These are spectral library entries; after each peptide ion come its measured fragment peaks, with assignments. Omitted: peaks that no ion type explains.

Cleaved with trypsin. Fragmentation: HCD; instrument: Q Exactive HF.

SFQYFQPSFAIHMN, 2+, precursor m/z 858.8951
101.071[55.27%] [immonium Q]
120.081[26.17%] [immonium F]
207.113[59.86%] [a2+]
235.108[36.50%] [b2+]
264.135[10.82%] [int(QY-CO)]
269.107[16.42%] [int(HM)]
276.134[26.86%] [int(FQ)]
292.129[14.07%] [int(QY)]
345.157[5.57%] [b3-H2O+]
363.166[72.41%] [b3+]
401.160[75.39%] [y3+]
403.198[10.16%] [int(PSFA)]
439.197[20.87%] [int(FQY)]
508.222[5.07%] [b4-H2O+]
514.240[19.45%] [y4+]
526.228[31.35%] [b4+]
585.281[14.50%] [y5+]
653.342[22.23%] [int(PSFAIH)]
673.297[11.91%] [b5+]
819.382[5.14%] [y7+]
899.413[5.00%] [y8-NH3+]
916.435[100.00%] [y8+]
1026.486[10.12%] [y9-H2O+]
1027.463[26.00%] [y9-NH3+]
1191.550[29.64%] [y10+]
1354.618[21.06%] [y11+]
Confidence: 99%

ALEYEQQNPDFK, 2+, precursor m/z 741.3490
102.055[4.68%] [immonium E]
129.102[8.40%] [y1-H2O+]
136.076[15.37%] [immonium Y]
147.112[11.41%] [y1+]
157.134[100.00%] [a2+]
185.129[99.07%] [b2+]
265.117[16.24%] [int(EY-CO)]
275.103[12.04%] [int(EY-H2O)]
293.113[12.70%] [int(EY)]
294.181[41.50%] [y2+]
314.171[42.97%] [b3+]
409.207[8.56%] [y3+]
421.172[3.97%] [int(YEQ)]
477.230[3.91%] [b4+]
488.250[3.63%] [y4-H2O+]
506.261[74.12%] [y4+]
620.302[32.89%] [y5+]
730.348[4.56%] [y6-H2O+]
731.337[8.54%] [y6-NH3+]
748.361[20.10%] [y6+]
859.390[14.25%] [y7-NH3+]
876.419[24.57%] [y7+]
987.448[3.53%] [y8-H2O+]
1005.467[38.13%] [y8+]
1168.531[48.05%] [y9+]
1297.576[27.51%] [y10+]
Confidence: 99%